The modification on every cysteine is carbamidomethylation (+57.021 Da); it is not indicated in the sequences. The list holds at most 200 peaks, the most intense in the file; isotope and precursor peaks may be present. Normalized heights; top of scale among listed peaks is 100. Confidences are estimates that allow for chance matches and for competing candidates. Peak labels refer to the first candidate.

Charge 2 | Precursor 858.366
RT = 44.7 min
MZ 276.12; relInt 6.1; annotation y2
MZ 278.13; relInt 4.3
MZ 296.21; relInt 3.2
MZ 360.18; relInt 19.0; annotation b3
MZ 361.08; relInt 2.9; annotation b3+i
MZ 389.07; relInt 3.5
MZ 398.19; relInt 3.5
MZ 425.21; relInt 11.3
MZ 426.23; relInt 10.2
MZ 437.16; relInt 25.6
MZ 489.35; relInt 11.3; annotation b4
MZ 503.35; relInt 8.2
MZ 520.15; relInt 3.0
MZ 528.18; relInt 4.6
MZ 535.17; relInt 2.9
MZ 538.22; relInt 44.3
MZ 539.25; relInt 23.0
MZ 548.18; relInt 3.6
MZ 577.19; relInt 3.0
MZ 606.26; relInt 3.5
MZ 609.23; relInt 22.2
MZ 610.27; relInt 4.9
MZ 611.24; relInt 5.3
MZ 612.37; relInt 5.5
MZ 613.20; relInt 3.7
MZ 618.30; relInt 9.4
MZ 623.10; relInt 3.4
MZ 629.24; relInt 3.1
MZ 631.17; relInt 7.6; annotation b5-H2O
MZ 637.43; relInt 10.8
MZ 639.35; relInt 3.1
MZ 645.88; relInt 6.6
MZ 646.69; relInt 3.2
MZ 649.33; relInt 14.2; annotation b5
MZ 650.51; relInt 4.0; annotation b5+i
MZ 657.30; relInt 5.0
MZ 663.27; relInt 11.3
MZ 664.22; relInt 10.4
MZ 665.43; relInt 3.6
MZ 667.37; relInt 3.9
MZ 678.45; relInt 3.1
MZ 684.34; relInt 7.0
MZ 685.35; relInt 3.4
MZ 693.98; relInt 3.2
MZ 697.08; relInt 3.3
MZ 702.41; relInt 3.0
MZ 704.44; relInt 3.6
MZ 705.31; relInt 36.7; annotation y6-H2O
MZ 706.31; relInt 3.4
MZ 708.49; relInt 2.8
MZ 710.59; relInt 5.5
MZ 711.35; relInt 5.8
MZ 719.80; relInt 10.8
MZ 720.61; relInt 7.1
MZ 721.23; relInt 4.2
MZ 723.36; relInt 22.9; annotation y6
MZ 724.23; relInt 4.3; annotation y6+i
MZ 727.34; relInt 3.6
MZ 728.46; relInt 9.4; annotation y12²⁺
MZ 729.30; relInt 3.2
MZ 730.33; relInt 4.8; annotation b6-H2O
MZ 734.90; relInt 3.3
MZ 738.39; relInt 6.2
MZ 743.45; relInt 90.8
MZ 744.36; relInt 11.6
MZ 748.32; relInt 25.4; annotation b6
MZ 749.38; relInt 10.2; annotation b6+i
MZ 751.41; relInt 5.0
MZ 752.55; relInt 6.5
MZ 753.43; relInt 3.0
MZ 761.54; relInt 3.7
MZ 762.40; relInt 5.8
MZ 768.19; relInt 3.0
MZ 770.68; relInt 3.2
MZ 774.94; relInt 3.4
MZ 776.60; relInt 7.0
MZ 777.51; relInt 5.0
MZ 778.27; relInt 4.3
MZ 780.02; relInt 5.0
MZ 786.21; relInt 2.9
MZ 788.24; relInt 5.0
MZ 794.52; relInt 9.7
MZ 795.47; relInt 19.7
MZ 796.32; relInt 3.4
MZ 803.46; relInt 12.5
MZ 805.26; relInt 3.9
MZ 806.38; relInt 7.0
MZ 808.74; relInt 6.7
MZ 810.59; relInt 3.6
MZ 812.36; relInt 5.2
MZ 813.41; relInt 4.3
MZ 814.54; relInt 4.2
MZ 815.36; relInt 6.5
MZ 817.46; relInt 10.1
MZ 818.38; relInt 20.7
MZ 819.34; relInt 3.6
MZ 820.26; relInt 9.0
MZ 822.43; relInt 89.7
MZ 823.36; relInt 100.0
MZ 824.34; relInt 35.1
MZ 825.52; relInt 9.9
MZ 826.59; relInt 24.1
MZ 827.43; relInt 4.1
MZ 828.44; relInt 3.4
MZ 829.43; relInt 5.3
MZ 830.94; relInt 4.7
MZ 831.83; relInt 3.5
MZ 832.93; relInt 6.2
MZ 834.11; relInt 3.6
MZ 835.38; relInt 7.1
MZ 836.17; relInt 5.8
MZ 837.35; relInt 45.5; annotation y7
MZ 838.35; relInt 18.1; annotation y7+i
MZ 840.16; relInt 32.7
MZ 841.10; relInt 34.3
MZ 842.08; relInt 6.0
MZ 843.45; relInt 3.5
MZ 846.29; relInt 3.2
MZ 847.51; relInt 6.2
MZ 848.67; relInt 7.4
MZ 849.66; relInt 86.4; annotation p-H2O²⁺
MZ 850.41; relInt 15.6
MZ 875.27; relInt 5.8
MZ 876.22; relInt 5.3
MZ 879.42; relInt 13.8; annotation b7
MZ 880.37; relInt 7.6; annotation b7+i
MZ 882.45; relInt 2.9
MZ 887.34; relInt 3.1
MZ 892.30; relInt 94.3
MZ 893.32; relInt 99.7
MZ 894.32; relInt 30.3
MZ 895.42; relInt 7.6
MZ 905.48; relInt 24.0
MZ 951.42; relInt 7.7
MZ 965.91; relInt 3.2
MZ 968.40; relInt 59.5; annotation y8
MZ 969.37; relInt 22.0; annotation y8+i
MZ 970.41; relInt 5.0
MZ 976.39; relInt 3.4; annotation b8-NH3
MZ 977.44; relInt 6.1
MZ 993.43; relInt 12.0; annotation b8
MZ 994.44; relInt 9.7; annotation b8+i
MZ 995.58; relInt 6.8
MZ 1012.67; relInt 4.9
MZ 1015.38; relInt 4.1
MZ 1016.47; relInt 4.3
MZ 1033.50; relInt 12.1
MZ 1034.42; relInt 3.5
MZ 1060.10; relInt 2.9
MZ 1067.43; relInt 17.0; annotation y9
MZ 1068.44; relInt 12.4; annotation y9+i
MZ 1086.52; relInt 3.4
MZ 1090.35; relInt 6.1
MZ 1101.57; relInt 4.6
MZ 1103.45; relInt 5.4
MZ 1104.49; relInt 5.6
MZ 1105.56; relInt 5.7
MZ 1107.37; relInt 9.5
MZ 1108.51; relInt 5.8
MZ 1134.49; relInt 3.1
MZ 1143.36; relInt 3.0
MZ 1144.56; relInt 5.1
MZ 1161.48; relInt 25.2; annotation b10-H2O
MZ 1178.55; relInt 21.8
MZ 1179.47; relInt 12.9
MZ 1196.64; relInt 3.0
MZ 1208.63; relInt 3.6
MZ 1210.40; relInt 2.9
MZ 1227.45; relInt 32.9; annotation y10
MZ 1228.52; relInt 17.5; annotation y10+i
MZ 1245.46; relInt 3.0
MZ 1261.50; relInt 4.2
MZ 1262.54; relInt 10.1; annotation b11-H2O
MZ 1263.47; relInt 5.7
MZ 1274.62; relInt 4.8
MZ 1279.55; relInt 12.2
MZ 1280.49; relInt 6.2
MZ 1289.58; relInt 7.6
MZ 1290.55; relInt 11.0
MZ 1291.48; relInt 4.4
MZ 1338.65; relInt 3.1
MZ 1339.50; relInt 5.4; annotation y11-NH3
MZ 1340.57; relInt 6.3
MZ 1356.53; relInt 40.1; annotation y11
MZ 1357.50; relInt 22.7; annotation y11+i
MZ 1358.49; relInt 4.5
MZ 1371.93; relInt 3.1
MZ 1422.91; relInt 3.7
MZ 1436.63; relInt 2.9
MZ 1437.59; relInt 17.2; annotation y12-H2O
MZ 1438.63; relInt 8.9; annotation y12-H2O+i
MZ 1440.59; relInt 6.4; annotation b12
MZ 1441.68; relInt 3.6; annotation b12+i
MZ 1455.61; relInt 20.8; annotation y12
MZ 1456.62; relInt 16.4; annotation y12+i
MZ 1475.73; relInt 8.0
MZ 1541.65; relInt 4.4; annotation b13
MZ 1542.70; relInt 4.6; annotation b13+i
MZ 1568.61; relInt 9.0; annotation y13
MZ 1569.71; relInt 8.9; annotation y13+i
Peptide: M(+15.99)IVECVMNN(+0.98)ATCTR (outside chance); or M(+15.99)IVECVMNNATCTR(+0.98) (outside chance)

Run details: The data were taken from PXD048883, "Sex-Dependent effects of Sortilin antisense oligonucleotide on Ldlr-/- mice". Taxon: Mus musculus. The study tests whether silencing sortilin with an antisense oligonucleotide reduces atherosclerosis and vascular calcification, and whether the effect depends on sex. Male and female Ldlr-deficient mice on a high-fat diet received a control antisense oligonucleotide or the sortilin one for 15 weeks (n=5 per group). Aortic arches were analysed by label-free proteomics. Recorded for this sample: material: aortic arch; genotype: Ldlr knockout; medium: high-fat diet; time: 15 weeks of treatment; treatment: control antisense oligonucleotide (ASO-CT). Digestion enzyme: trypsin. These are CID spectra acquired on Orbitrap Fusion Lumos. Expect fragment mass errors of up to 0.5 m/z.